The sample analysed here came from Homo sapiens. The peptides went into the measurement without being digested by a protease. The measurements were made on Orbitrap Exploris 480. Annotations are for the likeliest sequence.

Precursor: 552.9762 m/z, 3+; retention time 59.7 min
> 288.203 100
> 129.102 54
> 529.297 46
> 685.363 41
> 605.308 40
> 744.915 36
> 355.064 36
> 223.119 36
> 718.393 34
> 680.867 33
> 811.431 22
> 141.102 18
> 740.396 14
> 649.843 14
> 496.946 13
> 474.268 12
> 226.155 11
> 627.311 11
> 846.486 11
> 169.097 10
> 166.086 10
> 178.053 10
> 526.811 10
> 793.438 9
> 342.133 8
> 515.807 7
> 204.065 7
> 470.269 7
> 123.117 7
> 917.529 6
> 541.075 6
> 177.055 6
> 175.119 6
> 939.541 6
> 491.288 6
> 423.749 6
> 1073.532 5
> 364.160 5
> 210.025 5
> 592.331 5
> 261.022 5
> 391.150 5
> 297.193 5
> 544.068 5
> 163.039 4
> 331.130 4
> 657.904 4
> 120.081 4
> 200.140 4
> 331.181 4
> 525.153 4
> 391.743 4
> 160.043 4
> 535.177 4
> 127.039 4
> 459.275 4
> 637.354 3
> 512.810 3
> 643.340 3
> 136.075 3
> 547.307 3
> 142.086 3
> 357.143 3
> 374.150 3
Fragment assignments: y1 +R 175.12, y2 +I 288.20, y4 +AD 474.27, y5 +M 605.31, y6 +I 718.39, y7 +K 846.49, y7++ 423.75, y8 +A 917.53, y9++ +L 515.81, y11++ +QD 637.35, y12++ +S 680.87, y13++ +K 744.92, y13+++ 496.95, y14++ +P 793.44, y14+++ 529.30, b2 +AP 169.10, b3 +K 297.19, b6 +SQD 627.31, b7 +L 740.40, b8 +A 811.43, b9++ +K 470.27, b10++ +I 526.81, b11++ +M 592.33, b13++ +AD 685.36, a2 141.10, int AK 200.14, int PK 226.16
Call: APKSQDLAKIMADIR 99%
Theoretical neutral mass: 1655.9029 Da
Intensity explained: 63%
Bonds covered: 12 of 14
Taxon: Homo sapiens